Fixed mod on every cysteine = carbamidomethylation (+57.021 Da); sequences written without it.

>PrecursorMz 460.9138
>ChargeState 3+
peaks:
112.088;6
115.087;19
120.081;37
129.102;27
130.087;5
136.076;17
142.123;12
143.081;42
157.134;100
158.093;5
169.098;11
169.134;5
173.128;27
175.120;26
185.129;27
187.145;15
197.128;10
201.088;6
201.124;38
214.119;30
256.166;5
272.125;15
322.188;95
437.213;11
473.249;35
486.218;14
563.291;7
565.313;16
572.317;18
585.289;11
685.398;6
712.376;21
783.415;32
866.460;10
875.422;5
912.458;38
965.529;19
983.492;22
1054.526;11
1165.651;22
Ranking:
  AIAAAAEAFKDFR [confident, 99%]
Chemical formula: C63H97N17O18
Calculated mass: 1379.7197 Da
Error: -0.1 ppm
Backbone bonds with an ion: 11 of 12
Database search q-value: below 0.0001
Order taken from the database: A1-I2
Peak labels:
m/z 112.088: Imm-R-NH3
m/z 115.087: int(AA-CO)
m/z 120.081: Imm-F
m/z 143.081: int(AA)
m/z 157.134: a(2)
m/z 158.093: y(1)-NH3
m/z 175.120: y(1)
m/z 185.129: b(2)
m/z 201.088: int(AE)
m/z 214.119: int(AAA)
m/z 256.166: b(3)
m/z 272.125: int(AAE)
m/z 322.188: y(2)
m/z 437.213: y(3)
m/z 563.291: y(10)++
m/z 565.313: y(4)
m/z 712.376: y(5)
m/z 783.415: y(6)
m/z 912.458: y(7)
m/z 983.492: y(8)
m/z 1054.526: y(9)

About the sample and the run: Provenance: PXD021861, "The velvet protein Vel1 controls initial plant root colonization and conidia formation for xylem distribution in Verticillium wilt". The biological material was derived from Verticillium dahliae JR2. Sample details: strain: JR2; material: mycelium; medium: potato dextrose medium; time: 72 h growth; extract: GFP-Trap affinity pull-down. enzyme=trypsin. The experiment used Q Exactive HF as its mass spectrometer. The peak lists were processed by MaxQuant, which moves fragments of known charge to their 1+ m/z.